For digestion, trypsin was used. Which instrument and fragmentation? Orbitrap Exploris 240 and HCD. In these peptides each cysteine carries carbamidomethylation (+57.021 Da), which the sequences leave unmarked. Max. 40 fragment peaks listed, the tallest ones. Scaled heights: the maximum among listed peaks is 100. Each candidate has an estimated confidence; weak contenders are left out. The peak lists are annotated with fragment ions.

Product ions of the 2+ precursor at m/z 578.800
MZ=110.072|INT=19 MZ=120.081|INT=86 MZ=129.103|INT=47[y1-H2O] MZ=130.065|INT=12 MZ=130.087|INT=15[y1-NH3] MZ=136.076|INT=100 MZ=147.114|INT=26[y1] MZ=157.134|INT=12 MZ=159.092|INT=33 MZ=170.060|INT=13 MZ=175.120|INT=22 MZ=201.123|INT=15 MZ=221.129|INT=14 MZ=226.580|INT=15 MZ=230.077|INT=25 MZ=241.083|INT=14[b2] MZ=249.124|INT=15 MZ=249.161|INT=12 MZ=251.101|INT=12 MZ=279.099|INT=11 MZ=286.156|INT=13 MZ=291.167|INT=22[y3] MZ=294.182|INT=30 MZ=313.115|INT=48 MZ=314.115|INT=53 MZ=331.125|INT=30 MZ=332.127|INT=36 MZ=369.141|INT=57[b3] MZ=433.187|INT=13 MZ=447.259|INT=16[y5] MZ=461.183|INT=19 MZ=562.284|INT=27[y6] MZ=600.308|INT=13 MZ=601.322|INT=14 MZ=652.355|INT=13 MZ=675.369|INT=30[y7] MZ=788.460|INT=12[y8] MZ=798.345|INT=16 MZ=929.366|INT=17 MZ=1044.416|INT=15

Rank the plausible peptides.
{"(pyro)-QEQLLDGVSGK": "almost certain"}

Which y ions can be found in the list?
y1, y3, y5, y6, y7 and y8.

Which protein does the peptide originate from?
Serine protease SPPA, chloroplastic (SPPA, Q9C9C0), residues 76 to 86.

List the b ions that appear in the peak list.
b2 and b3.